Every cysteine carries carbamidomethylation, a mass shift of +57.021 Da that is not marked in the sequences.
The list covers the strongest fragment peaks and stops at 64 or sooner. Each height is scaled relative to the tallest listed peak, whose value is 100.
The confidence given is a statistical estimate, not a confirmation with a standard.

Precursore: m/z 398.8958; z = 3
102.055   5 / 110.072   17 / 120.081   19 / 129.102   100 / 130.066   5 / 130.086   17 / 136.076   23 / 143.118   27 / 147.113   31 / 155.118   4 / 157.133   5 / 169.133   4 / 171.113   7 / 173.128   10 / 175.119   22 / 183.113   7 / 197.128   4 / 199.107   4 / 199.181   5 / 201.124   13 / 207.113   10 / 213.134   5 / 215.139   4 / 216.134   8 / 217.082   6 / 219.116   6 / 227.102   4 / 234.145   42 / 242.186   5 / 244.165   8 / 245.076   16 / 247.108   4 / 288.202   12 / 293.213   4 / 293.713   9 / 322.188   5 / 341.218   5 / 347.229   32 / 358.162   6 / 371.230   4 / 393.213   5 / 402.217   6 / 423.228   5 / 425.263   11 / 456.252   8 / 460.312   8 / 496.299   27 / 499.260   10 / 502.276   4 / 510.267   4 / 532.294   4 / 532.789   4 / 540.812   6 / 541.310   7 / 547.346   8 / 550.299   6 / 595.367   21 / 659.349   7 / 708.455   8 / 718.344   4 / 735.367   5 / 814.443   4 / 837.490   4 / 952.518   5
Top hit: IKEYNSLLSK (99%)
Mods: none | Theoretical neutral mass: 1193.6656 Da | Error: -0.0 ppm | Backbone bonds with an ion: 7 of 9 | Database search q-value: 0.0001 | Order not shown by the fragments: I1-K2, Y4-N5
Annotated peaks:
| m/z | ion |
|---|---|
| 102.055 | E immonium |
| 129.102 | y1-H2O+ |
| 130.086 | y1-NH3+ |
| 136.076 | Y immonium |
| 147.113 | y1+ |
| 216.134 | y2-H2O+ |
| 234.145 | y2+ |
| 242.186 | b2+ |
| 322.188 | y6-H2O++ |
| 347.229 | y3+ |
| 371.230 | b3+ |
| 460.312 | y4+ |
| 532.294 | y9-H2O++ |
| 532.789 | y9-NH3++ |
| 547.346 | y5+ |
| 718.344 | b6-NH3+ |
| 735.367 | b6+ |

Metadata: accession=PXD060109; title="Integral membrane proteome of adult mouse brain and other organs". The material is from Mus musculus. Experimental condition: genotype: wild type; material: forebrain; extract: integral membrane fraction (carbonate-extracted); time: adult. Proteins were subjected to digestion with trypsin.